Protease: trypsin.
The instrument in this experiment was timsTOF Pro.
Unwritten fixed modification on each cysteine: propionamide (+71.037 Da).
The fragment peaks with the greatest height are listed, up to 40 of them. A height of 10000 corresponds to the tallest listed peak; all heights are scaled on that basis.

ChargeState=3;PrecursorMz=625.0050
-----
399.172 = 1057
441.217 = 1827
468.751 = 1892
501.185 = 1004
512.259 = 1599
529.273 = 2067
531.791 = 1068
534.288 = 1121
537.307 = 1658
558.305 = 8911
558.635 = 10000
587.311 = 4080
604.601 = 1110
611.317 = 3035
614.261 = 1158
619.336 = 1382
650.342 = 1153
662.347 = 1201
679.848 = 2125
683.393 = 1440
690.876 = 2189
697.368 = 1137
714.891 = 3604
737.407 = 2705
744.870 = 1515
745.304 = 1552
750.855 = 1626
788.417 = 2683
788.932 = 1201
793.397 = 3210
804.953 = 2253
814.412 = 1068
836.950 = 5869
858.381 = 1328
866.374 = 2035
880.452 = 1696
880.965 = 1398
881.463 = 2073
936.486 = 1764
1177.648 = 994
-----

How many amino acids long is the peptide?
Residue count: 17.

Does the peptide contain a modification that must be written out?
Yes, the peptide is modified: oxidation on M16.

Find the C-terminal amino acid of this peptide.
Lysine [K].

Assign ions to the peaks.
441.217 [y3] | 512.259 [y4] | 611.317 [y5] | 936.486 [y8] | 468.751 [y8(2+)] | 1177.648 [y10] | 714.891 [y13(2+)] | 788.417 [y14(2+)] | 836.950 [y15(2+)] | 558.305 [y15(3+)] | 880.452 [y16(2+)] | 587.311 [y16(3+)] | 662.347 [y6-CH4SO] | 804.953 [y15-CH4SO(2+)] | 619.336 [prec-NH3(3+)] | 558.635 [y15(3+) isotope]

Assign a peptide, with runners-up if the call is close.
1. ISPFGHGLKPLDVAFM[+15.9949]K (high)